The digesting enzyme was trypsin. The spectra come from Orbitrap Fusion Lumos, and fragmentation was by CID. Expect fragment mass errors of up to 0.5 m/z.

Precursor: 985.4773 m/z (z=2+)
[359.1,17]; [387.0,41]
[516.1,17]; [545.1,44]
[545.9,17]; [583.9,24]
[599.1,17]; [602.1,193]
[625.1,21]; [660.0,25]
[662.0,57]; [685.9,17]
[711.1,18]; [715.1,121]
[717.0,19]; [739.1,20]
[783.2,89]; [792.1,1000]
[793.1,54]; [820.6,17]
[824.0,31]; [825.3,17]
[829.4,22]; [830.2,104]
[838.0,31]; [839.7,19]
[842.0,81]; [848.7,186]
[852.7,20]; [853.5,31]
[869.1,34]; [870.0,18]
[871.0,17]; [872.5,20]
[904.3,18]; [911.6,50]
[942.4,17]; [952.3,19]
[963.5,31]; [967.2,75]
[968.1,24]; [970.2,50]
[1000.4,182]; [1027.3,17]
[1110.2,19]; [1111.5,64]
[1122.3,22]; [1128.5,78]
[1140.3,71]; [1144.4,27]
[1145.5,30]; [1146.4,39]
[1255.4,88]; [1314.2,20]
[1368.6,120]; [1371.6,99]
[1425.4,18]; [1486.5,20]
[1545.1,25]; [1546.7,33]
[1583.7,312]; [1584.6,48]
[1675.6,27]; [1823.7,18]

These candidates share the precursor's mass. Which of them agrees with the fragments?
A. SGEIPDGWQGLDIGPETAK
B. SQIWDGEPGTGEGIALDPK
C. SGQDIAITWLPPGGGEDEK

SGEIPDGWQGLDIGPETAK, choice A. The counts of b and y ions that match are 24 for A, 8 for B and 3 for C.

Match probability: 99%
Ion assignments: y5+ = 545.1, y6+ = 602.1, y7+ = 715.1, y8+ = 830.2, y10+ = 1000.4, y11+ = 1128.5, y13+ = 1371.6, y15+ = 1583.7, y15++ = 792.1, y16++ = 848.7, b4+ = 387.0, b6+ = 599.1, b9+ = 970.2, b10+ = 1027.3, b11+ = 1140.3, b12+ = 1255.4, b13+ = 1368.6, b18+ = 1823.7, y11-NH3+ = 1111.5, y15-H2O++ = 783.2, b9-H2O+ = 952.3, b11-H2O+ = 1122.3, y15+ M+1 = 1584.6